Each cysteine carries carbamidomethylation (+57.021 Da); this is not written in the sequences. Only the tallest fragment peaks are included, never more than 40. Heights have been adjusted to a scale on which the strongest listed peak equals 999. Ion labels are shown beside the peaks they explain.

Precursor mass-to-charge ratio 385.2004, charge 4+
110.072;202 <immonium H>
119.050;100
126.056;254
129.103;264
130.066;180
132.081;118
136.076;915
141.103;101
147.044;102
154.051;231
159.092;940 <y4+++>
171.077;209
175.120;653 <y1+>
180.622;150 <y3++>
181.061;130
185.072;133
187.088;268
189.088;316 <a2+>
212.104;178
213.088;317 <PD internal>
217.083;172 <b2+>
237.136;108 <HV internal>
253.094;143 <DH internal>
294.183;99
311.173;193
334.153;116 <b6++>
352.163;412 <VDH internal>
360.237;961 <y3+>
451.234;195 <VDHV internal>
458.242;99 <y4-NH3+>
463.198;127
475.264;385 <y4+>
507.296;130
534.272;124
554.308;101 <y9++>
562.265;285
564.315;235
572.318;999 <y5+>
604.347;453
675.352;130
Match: SQ(deam)VDHVIWPDGKR
Conf.: very strong
Elemental formula: C68H104N20O21
Theoretical neutral mass: 1536.7685 Da
Explained intensity: 56%
Order not shown by the fragments: S1-Q2, V3-D4, H5-V6, I7-W8, G11-K12

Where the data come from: The biological material was derived from Homo sapiens. The proteins were cleaved with trypsin. Peptide fragmentation: HCD.